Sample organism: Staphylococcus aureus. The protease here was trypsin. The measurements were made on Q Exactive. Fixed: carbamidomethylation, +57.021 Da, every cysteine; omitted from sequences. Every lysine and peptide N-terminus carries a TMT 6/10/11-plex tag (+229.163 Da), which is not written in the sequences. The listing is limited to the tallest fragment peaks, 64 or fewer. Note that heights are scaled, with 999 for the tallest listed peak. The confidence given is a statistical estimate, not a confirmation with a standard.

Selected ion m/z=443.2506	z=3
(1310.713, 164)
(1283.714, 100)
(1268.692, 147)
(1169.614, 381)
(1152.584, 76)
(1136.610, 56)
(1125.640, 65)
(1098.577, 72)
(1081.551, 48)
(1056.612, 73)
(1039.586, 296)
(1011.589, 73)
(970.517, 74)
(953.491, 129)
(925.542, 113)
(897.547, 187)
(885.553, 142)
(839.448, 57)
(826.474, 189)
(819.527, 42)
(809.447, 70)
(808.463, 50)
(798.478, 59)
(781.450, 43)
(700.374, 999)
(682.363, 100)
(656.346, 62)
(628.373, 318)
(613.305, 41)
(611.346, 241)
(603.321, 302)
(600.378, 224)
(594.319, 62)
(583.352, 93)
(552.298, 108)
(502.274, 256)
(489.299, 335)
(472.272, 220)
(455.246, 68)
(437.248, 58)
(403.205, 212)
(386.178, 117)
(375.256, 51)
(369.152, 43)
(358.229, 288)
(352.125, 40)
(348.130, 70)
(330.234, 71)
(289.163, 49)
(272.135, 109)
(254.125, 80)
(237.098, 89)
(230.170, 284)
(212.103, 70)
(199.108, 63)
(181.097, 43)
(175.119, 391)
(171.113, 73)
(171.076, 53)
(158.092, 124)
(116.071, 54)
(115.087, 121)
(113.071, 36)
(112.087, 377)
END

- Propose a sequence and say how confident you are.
  QNRPTVNNR [99%]

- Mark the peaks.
  700.374,y6+
175.119,y1+
112.087,imm R-NH3
628.373,b3+
603.321,y5+
1039.586,b7+
358.229,b1+
230.170,whole tag
502.274,y4+
611.346,b3-NH3+
600.378,a3+
472.272,b2+
403.205,y3+
826.474,b5+
897.547,a6+
953.491,y8-NH3+
158.092,y1-NH3+
386.178,y3-NH3+
925.542,b6+
272.135,y2-NH3+
682.363,y6-H2O+
970.517,y8+
171.113,int(PT-CO)
1011.589,a7+
330.234,a1+
809.447,b5-NH3+
455.246,b2-NH3+
199.108,int(PT)
798.478,a5+
437.248,precursor-H2O+++
839.448,y7-NH3+
1136.610,b8-NH3+
808.463,b5-H2O+
289.163,y2+
181.097,int(PT-H2O)

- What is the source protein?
  Protoheme IX farnesyltransferase (ctaB, Q99UY7), residues 90 to 98.

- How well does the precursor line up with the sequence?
  The deviation from the calculated m/z of 443.2513 is -1.5 ppm.

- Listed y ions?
  y1, y2, y3, y4, y5, y6 and y8.